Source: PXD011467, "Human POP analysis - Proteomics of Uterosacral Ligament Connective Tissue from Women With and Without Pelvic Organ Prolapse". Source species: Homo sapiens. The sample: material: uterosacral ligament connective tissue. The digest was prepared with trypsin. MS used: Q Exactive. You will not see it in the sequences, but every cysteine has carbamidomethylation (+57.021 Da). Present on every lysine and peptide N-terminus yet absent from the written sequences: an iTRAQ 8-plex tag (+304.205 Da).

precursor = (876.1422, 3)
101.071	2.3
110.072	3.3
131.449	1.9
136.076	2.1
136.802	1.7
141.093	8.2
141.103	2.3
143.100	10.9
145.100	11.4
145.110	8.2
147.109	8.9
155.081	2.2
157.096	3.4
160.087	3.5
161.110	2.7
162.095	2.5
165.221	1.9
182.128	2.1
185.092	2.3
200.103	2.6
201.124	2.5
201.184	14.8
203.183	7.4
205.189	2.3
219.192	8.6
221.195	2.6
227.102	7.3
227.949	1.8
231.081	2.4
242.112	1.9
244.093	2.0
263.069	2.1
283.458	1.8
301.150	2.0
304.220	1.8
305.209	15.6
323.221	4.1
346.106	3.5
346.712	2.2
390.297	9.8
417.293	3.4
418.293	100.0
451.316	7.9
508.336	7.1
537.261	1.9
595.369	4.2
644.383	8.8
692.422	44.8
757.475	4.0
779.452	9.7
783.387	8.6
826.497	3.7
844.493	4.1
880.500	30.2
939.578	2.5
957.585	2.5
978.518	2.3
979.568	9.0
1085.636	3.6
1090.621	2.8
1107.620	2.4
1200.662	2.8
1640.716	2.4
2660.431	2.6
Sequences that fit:
- IPEISIQDM[+15.9949]TAQVTSPSGK: 99%
PTMs: oxidation on M9
Share of listed intensity explained: 67%
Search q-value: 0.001
Source protein: Filamin-A (FLNA, P21333)
Position in protein: 2166-2184
Taxon: Homo sapiens
Interpreted peaks: 101.071 (Imm-Q) | 157.096 (int. SP-CO) | 185.092 (int. SP) | 200.103 (int. AQ) | 201.124 (int. IS) | 227.102 (int. PE) | 242.112 (int. PSG) | 244.093 (int. QD) | 263.069 (int. DM[+15.9949]) | 301.150 (int. TAQ) | 305.209 (cleaved tag) | 346.712 (y4 2+) | 390.297 (a1) | 418.293 (b1) | 451.316 (y1) | 508.336 (y2) | 595.369 (y3) | 644.383 (b3) | 692.422 (y4) | 757.475 (b4) | 779.452 (y5) | 826.497 (b5-H2O) | 844.493 (b5) | 880.500 (y6) | 939.578 (b6-H2O) | 957.585 (b6) | 979.568 (y7) | 1085.636 (b7) | 1107.620 (y8) | 1200.662 (b8)